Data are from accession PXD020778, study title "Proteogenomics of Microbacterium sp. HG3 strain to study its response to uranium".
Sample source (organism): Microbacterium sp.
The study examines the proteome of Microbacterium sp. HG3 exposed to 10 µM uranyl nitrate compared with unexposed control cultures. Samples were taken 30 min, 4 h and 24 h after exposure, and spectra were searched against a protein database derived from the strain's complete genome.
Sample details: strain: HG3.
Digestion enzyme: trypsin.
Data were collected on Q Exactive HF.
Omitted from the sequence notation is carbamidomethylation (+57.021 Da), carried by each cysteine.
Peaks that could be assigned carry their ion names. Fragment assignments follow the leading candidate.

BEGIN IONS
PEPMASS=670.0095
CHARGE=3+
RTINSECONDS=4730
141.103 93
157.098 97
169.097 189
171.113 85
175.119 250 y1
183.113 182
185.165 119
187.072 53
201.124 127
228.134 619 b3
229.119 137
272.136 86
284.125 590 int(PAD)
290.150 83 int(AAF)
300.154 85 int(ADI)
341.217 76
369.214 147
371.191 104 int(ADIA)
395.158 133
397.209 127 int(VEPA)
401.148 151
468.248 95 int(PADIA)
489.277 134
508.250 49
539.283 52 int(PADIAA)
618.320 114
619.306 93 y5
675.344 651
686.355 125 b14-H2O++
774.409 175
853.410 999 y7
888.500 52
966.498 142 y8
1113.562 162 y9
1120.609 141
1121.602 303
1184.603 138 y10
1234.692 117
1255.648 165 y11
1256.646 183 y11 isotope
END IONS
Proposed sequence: AGVEPADIAAFIPHQANMR - fairly confident, 90%
Elemental formula: C88H138N26O26S; Theoretical neutral mass: 2006.9996 Da; Precursor mass error: +3.5 ppm; Matched intensity: 54%; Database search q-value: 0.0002
Probable second peptide in the scan: GGLIVISHDVELVGETVNR, 3+, precursor 669.70. Ions: b4 341.22, y4 489.28, y5 618.32, y6 675.34, y7 774.41, b11 1120.61